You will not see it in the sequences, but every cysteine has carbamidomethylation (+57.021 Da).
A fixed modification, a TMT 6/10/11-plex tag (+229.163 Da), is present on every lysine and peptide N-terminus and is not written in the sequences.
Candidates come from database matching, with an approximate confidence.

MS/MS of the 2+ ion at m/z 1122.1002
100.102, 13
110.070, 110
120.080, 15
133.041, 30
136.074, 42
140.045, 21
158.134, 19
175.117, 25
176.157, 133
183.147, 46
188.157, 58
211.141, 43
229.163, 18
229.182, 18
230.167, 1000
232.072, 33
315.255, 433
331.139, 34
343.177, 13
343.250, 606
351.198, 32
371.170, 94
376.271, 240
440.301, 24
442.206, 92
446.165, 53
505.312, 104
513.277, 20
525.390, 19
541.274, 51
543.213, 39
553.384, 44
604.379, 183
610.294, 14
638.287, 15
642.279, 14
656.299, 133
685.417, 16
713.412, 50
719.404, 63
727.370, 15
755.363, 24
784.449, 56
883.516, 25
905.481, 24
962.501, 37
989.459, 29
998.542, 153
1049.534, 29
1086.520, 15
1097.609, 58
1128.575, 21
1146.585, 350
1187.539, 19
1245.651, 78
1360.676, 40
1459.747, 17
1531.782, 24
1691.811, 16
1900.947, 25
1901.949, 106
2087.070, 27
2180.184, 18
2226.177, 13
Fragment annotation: y1 = 376.271 | y2 = 505.312 | y3 = 604.379 | y4 = 719.404 | y5 = 905.481 | y6 = 962.501 | y7 = 1049.534 | y8 = 1146.585 | y9 = 1245.651 | y10 = 1360.676 | y11 = 1459.747 | y15 = 1900.947 | b1 = 343.250 | b2 = 440.301 | b3 = 553.384 | b4 = 713.412 | b5 = 784.449 | b6 = 883.516 | b7 = 998.542 | b8 = 1097.609 | y8-H2O = 1128.575 | a1 = 315.255 | a3 = 525.390 | a4 = 685.417 | int PL-CO = 183.147 | int PL = 211.141 | int CA = 232.072 | int CAV = 331.139 | int PLC = 371.170 | int PLCA = 442.206 | int CAVD = 446.165 | int PLCAV = 541.274 | int PSGWD = 543.213 | int PSGWDV = 642.279 | int PLCAVD = 656.299 | C(cam) immonium = 133.041 | whole tag = 230.167
First choice: IPLCAVDVPSGWDVEK
Confidence: 99%
Also possible: n/a
Mods: only the fixed ones; Calculated mass: 2242.2073 Da; Mass error: -9.6 ppm; Intensity explained: 83%; Backbone bonds with an ion: 15 of 15; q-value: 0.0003; Measured neutral mass: 2242.186 Da

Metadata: The sample analysed here came from Nematostella vectensis. Sample conditions: material: decellularized mesoglea (extracellular matrix). Digestion protease: trypsin. Tandem mass spectra were obtained on Q Exactive.